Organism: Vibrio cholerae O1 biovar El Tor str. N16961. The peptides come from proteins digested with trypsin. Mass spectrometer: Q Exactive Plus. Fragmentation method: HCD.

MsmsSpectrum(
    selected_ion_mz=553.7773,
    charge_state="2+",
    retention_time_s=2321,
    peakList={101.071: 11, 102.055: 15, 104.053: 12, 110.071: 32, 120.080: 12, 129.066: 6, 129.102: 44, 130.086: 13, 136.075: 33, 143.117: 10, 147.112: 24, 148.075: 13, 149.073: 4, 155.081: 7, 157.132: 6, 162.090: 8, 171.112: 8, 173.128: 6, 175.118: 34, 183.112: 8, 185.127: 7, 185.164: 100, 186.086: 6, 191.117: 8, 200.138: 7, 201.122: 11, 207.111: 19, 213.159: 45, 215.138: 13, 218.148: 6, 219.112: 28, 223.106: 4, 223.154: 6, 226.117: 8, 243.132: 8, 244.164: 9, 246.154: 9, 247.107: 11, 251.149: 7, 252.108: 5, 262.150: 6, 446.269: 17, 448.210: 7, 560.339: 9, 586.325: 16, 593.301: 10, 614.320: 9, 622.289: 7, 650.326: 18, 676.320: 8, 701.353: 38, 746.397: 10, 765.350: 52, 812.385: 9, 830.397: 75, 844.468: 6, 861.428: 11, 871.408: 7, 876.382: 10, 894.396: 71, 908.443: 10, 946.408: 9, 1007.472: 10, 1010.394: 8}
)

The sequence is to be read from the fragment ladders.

Charge 2+ and m/z 553.7773 put the neutral mass of the precursor at 1105.540 Da.

Start at 19.018 (water plus a proton) and follow the y series from the C-terminus:
y1 175.118: +156.100 = R
y2 246.154: +71.036 = A
y4 446.269: +200.115 = a gap consistent with L/I + S, or T + V
y5 593.301: +147.032 = M(+15.99)
y6 650.326: +57.025 = G
y7 765.350: +115.024 = possibly D
y8 894.396: +129.046 = E
y9 1007.472: +113.076 = L/I
Intact peptide (MH+) less the final y ion: 99.08 = V

The steps fix VLE<115.024>GM(ox)<200.115>AR, where a mass stands for residues that they leave open. Any L could be I.

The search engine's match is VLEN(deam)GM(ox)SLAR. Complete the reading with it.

Gap 115.024 -> N(deam) (115.027)
Gap 200.115 -> SL (200.116)
Peptide mass: 1105.544 Da (calculated).

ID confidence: confident
Fragment ions:
  175.118 y(1)
  246.154 y(2)
  446.269 y(4)
  593.301 y(5)
  650.326 y(6)
  765.350 y(7)
  894.396 y(8)
  1007.472 y(9)
  213.159 b(2)
  586.325 y(6)-CH4SO
  701.353 y(7)-CH4SO
  830.397 y(8)-CH4SO
  876.382 y(8)-H2O
  185.164 a(2)
  102.055 immonium E
  104.053 immonium M